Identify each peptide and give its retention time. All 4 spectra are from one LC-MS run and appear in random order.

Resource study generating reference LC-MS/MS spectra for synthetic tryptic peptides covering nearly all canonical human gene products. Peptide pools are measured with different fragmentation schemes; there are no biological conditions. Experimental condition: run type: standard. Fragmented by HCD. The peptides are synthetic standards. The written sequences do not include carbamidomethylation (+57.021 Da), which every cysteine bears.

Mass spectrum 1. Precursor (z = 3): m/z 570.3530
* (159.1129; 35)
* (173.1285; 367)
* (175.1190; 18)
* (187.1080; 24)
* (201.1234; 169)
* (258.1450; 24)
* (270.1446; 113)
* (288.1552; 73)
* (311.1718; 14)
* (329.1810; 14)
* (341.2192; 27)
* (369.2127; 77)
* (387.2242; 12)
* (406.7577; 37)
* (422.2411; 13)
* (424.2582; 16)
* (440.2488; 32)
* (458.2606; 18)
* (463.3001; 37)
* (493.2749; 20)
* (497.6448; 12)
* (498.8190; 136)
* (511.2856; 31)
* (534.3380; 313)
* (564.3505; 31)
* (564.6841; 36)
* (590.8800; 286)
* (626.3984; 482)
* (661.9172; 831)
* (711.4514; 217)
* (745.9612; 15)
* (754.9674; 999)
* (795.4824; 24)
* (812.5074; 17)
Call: SLSVAALAALPALRSLR - 0.99
Matched peaks: 175.1190 -> y1 | 812.5074 -> y7 | 406.7577 -> y7^2+ | 463.3001 -> y8^2+ | 498.8190 -> y9^2+ | 534.3380 -> y10^2+ | 590.8800 -> y11^2+ | 626.3984 -> y12^2+ | 661.9172 -> y13^2+ | 711.4514 -> y14^2+ | 754.9674 -> y15^2+ | 201.1234 -> b2 | 288.1552 -> b3 | 387.2242 -> b4 | 458.2606 -> b5 | 795.4824 -> y7-NH3 | 745.9612 -> y15-H2O^2+ | 270.1446 -> b3-H2O | 369.2127 -> b4-H2O | 440.2488 -> b5-H2O | 511.2856 -> b6-H2O | 173.1285 -> a2 | 564.3505 -> parent-H2O^3+ | 159.1129 -> internal SV-CO | 187.1080 -> internal SV | 258.1450 -> internal SVA | 329.1810 -> internal SVAA | 564.6841 -> parent-H2O^3+ 13C
RT (min): 54.2

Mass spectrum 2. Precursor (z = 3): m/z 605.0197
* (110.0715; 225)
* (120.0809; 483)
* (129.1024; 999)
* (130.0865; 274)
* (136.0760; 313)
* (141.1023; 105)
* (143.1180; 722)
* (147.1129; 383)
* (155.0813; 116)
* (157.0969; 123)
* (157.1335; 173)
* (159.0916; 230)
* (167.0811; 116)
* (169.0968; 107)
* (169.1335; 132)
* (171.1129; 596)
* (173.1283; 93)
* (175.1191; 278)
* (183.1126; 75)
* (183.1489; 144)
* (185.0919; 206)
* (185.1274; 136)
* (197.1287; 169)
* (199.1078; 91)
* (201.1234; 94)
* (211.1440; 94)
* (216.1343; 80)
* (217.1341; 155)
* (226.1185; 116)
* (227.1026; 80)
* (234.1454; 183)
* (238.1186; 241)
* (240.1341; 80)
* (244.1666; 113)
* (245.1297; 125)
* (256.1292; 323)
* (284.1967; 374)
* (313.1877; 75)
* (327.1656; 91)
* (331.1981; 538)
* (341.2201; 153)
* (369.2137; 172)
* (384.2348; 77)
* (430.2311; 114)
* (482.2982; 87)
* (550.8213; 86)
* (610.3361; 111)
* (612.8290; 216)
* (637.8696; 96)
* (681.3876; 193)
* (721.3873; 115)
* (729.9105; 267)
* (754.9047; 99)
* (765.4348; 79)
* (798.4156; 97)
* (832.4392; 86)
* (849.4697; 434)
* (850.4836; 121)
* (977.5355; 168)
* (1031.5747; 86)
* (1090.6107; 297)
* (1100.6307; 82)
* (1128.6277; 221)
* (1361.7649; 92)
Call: AVLAPSAILQPRQHPSK - 0.99
Matched peaks: 147.1129 -> y1 | 234.1454 -> y2 | 331.1981 -> y3 | 849.4697 -> y7 | 977.5355 -> y8 | 1090.6107 -> y9 | 637.8696 -> y11^2+ | 1361.7649 -> y12 | 681.3876 -> y12^2+ | 729.9105 -> y13^2+ | 765.4348 -> y14^2+ | 171.1129 -> b2 | 284.1967 -> b3 | 129.1024 -> y1-H2O | 130.0865 -> y1-NH3 | 216.1343 -> y2-H2O | 313.1877 -> y3-H2O | 157.0969 -> y3-H2O^2+ | 226.1185 -> y4-NH3^2+ | 832.4392 -> y7-NH3 | 143.1180 -> a2 | 141.1023 -> internal AP-CO | 157.1335 -> internal LA-CO | 167.0811 -> internal PS-H2O | 169.0968 -> internal AP | 185.0919 -> internal PS | 185.1274 -> internal LA | 238.1186 -> internal APS-H2O | 256.1292 -> internal APS | 327.1656 -> internal APSA | 369.2137 -> internal LAPS | 482.2982 -> internal PSAIL | 110.0715 -> immonium H
RT (min): 32.4

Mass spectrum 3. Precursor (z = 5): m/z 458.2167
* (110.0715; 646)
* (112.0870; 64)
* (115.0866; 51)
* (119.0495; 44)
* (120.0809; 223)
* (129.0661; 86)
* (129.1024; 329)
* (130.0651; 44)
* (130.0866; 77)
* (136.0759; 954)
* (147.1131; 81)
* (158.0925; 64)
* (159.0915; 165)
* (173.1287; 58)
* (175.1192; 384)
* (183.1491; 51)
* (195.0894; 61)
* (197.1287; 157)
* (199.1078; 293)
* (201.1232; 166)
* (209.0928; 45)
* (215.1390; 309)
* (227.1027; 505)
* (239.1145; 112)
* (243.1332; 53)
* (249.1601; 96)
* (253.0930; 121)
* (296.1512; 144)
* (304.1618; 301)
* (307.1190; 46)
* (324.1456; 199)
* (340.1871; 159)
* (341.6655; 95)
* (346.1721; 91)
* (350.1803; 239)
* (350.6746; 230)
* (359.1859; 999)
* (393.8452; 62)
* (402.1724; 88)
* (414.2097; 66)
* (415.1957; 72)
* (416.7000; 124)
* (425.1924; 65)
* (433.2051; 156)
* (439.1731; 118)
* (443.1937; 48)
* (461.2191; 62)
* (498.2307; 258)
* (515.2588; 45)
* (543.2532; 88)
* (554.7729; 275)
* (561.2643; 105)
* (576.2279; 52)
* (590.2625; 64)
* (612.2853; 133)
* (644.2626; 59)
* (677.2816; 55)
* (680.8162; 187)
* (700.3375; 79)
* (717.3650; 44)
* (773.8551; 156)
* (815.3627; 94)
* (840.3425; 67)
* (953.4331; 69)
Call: PEIYTHWHDLYDQREER - 0.99
Matched peaks: 175.1192 -> y1 | 304.1618 -> y2 | 433.2051 -> y3 | 717.3650 -> y5 | 359.1859 -> y5^2+ | 416.7000 -> y6^2+ | 498.2307 -> y7^2+ | 554.7729 -> y8^2+ | 612.2853 -> y9^2+ | 680.8162 -> y10^2+ | 773.8551 -> y11^2+ | 227.1027 -> b2 | 340.1871 -> b3 | 590.2625 -> b9^2+ | 393.8452 -> b9^3+ | 158.0925 -> y1-NH3 | 415.1957 -> y3-H2O | 700.3375 -> y5-NH3 | 350.1803 -> y5-H2O^2+ | 350.6746 -> y5-NH3^2+ | 815.3627 -> y6-NH3 | 209.0928 -> b2-H2O | 199.1078 -> a2 | 215.1390 -> internal EI-CO | 239.1145 -> internal TH | 243.1332 -> internal EI | 253.0930 -> internal HD | 296.1512 -> internal HW-CO | 324.1456 -> internal HW | 414.2097 -> internal QRE | 425.1924 -> internal THW | 439.1731 -> internal WHD | 515.2588 -> internal IYTH | 543.2532 -> internal QREE | 576.2279 -> internal HWHD | 110.0715 -> immonium H | 112.0870 -> immonium R-NH3 | 136.0759 -> immonium Y | 159.0915 -> immonium W
RT (min): 31.8

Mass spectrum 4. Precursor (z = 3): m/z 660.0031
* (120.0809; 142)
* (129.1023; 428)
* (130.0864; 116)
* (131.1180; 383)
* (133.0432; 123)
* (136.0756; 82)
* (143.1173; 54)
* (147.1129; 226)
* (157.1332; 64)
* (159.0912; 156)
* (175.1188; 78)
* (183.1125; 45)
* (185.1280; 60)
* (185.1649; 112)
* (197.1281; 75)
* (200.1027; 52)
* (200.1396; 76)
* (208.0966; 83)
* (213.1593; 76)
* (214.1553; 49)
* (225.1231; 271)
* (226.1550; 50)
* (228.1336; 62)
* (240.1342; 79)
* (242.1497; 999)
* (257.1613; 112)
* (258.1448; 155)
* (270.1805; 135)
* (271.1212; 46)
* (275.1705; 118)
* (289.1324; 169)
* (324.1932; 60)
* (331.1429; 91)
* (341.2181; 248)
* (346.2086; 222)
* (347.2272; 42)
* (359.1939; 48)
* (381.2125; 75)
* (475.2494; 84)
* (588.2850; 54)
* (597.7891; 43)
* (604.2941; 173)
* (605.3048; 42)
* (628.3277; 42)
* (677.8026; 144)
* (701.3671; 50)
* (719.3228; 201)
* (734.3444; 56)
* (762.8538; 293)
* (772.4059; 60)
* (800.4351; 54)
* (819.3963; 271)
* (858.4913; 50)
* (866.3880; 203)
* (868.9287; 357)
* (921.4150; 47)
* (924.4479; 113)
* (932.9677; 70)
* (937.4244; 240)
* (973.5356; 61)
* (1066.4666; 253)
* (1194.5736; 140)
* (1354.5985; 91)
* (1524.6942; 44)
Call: LQVLGLCKEAFDEEAQK - 0.99
Matched peaks: 147.1129 -> y1 | 275.1705 -> y2 | 346.2086 -> y3 | 475.2494 -> y4 | 604.2941 -> y5 | 719.3228 -> y6 | 866.3880 -> y7 | 937.4244 -> y8 | 1066.4666 -> y9 | 1194.5736 -> y10 | 597.7891 -> y10^2+ | 1354.5985 -> y11 | 677.8026 -> y11^2+ | 734.3444 -> y12^2+ | 1524.6942 -> y13 | 762.8538 -> y13^2+ | 819.3963 -> y14^2+ | 868.9287 -> y15^2+ | 932.9677 -> y16^2+ | 242.1497 -> b2 | 341.2181 -> b3 | 129.1023 -> y1-H2O | 130.0864 -> y1-NH3 | 257.1613 -> y2-H2O | 258.1448 -> y2-NH3 | 924.4479 -> y16-NH3^2+ | 225.1231 -> b2-NH3 | 324.1932 -> b3-NH3 | 214.1553 -> a2 | 185.1649 -> internal VL-CO | 200.1027 -> internal AQ | 200.1396 -> internal QV-CO | 213.1593 -> internal VL | 228.1336 -> internal QV | 270.1805 -> internal VLG | 289.1324 -> internal CK | 331.1429 -> internal GLC | 120.0809 -> immonium F | 133.0432 -> immonium C(cam)
RT (min): 39.1